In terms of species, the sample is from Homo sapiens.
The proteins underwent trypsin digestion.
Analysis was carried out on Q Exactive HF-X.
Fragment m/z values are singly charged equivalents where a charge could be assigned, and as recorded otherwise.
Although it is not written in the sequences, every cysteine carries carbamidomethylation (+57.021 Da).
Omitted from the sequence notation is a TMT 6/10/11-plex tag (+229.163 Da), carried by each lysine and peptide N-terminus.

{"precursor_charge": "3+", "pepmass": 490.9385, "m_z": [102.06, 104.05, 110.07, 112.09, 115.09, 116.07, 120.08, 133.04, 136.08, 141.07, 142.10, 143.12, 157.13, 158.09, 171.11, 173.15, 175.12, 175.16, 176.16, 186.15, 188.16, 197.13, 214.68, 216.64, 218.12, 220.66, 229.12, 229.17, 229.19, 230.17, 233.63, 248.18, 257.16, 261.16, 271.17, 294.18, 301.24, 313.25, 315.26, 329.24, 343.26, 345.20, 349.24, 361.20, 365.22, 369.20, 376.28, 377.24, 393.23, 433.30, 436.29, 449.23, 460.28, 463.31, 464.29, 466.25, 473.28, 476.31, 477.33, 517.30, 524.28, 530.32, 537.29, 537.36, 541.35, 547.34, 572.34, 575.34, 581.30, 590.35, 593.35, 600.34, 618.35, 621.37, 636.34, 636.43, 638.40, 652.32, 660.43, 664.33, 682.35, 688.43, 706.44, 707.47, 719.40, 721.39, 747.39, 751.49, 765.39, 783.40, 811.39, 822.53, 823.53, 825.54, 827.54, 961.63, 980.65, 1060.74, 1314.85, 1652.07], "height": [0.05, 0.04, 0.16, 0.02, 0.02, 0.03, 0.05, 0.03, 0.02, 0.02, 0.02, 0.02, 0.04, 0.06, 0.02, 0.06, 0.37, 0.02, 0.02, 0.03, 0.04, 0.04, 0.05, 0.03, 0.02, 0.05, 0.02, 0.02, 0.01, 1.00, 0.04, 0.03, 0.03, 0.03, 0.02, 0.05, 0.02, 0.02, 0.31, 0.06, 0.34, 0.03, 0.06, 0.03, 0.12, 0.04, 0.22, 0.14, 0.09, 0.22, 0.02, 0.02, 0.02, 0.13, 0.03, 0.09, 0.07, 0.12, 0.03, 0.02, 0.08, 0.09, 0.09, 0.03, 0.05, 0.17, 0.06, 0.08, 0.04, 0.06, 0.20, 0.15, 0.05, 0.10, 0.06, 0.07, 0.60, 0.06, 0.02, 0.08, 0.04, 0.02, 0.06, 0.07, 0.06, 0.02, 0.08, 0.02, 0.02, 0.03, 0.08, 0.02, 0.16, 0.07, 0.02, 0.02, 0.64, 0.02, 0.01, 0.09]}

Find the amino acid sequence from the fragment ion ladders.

The precursor sits at m/z 490.9385 with charge 3+, so the neutral mass is 1469.794 Da.

Reading the y ions from the C-terminus, with water plus a proton (19.018) as the start:
y1 376.28: +357.26 = K(+229.16)
y2 433.30: +57.02 = G
y3 547.34: +114.04 = N
y4 660.43: +113.09 = L/I
Going from the last y ion to the whole peptide (MH+): 810.37 = residues not identified by this step

In the b series, reading runs from the N-terminus and begins at a proton (1.007):
b1 377.24: +376.23 = F with the terminal +229.16
b2 524.28: +147.04 = M(+15.99)
b3 581.30: +57.02 = G
b4 682.35: +101.05 = T
b5 811.39: +129.04 = E

The peptide matched here is FM[Oxidation]GTELNGK; its mass is calculated as 1469.795 Da. Telling L from I takes more than these masses.

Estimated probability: 99%
What each peak is:
376.28 y1
433.30 y2
547.34 y3
660.43 y4
377.24 b1
524.28 b2
581.30 b3
682.35 b4
811.39 b5
530.32 y3-NH3
460.28 b2-CH4SO
517.30 b3-CH4SO
618.35 b4-CH4SO
664.33 b4-H2O
747.39 b5-CH4SO
349.24 a1
783.40 a5
102.06 imm. E
104.05 imm. M
120.08 imm. F
230.17 intact tag